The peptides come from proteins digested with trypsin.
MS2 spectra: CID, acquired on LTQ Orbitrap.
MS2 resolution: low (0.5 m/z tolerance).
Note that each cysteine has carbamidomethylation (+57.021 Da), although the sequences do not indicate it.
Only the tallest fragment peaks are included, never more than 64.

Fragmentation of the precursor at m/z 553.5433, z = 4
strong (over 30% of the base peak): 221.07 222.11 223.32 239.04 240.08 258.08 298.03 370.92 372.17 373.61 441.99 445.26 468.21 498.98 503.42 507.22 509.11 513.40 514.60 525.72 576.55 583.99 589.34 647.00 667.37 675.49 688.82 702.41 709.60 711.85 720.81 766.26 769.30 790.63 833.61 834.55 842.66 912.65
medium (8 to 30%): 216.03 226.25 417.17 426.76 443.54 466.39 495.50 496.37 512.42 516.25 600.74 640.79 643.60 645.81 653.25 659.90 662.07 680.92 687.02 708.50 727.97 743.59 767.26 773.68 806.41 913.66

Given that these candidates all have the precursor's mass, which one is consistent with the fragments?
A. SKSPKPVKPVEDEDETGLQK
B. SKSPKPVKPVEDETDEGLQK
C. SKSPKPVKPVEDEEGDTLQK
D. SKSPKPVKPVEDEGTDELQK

A, SKSPKPVKPVEDEDETGLQK.

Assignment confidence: very strong, 99%
Explained peaks: y4 (445.26) | b11^2 (589.34) | y15^2 (842.66) | b17^2 (912.65) | y6 (675.49) | y7 (790.63) | b15^2 (833.61) | b14^2 (769.30) | b13^2 (711.85) | b12^2 (647.00) | b2 (216.03)